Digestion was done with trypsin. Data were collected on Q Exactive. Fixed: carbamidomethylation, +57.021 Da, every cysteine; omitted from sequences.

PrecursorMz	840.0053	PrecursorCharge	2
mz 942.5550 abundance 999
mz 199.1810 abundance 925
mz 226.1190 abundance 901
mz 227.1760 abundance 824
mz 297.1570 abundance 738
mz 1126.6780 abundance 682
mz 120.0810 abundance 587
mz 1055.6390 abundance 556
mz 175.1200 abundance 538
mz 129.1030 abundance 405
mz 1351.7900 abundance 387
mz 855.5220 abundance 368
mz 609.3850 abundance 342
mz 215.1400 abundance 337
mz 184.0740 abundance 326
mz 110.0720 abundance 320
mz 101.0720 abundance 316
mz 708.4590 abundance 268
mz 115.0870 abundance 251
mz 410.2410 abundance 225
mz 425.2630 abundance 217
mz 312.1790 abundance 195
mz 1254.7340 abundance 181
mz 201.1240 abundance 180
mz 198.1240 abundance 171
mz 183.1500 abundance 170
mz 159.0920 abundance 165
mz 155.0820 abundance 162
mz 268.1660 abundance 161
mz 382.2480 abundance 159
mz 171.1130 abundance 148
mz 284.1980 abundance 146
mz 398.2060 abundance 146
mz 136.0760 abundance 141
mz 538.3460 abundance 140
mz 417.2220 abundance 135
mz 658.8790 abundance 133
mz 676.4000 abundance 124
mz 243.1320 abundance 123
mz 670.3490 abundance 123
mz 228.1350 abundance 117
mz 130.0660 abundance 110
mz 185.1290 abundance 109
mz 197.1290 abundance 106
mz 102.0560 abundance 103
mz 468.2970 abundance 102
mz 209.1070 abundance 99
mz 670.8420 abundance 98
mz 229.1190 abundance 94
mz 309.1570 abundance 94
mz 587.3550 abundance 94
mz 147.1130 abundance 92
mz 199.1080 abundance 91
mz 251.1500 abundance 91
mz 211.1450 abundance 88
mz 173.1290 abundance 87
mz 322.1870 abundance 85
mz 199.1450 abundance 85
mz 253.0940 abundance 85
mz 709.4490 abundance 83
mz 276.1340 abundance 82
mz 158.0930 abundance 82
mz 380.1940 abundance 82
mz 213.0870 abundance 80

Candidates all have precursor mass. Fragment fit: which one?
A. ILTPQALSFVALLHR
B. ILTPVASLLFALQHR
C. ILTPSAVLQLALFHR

Pick A, ILTPQALSFVALLHR. Counting the matched b and y ions gives 13 for A, 8 for B and 6 for C.

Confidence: high, 99%
Peak assignments: 942.56 y8; 199.18 a2; 226.12 internal PQ; 227.18 b2; 297.16 internal PQA; 1126.68 y10; 120.08 Imm-F; 1055.64 y9; 175.12 y1; 1351.79 y12; 855.52 y7; 609.39 y5; 215.14 internal LT; 110.07 Imm-H; 101.07 Imm-Q; 708.46 y6; 410.24 internal PQAL; 425.26 y3; 312.18 y2; 201.12 internal LS; 198.12 internal PQ-CO; 171.11 internal VA; 284.20 internal VAL; 398.21 internal TPQA; 538.35 y4; 676.40 y12^2; 185.13 internal AL; 197.13 internal LT-H2O; 199.11 internal TP; 251.15 internal LH; 173.13 internal LS-CO; 158.09 y1-NH3